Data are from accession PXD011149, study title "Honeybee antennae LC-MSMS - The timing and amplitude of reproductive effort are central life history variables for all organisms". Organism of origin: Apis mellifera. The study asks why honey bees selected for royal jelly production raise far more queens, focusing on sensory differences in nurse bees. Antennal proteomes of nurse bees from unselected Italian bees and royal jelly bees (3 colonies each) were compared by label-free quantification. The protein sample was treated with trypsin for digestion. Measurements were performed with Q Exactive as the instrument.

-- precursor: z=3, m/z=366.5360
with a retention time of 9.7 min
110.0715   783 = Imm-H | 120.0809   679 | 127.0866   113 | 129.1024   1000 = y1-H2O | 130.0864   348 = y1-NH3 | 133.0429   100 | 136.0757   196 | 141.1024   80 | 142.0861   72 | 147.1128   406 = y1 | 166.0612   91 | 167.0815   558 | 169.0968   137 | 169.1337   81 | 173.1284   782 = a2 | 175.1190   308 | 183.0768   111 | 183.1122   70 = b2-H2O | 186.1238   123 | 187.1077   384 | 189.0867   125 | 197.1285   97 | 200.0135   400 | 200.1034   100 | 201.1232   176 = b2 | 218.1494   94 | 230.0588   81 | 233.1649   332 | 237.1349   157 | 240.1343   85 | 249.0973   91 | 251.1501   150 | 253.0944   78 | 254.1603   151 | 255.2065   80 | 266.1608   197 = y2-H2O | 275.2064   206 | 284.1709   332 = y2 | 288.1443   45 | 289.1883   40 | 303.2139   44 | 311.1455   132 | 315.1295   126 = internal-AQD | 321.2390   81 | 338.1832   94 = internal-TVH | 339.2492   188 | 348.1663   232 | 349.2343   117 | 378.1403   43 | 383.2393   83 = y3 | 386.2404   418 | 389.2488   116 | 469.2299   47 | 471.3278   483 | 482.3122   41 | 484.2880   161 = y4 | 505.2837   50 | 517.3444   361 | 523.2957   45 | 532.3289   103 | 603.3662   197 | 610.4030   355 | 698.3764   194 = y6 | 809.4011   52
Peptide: TVAQDVTVHK (confident, 99%)
Modifications: none | Formula: C47H80N14O16 | Calculated monoisotopic mass: 1096.5877 Da | Explained intensity: 36% | Cleavages seen: 6 of 9 | Measured neutral mass: 1096.586 Da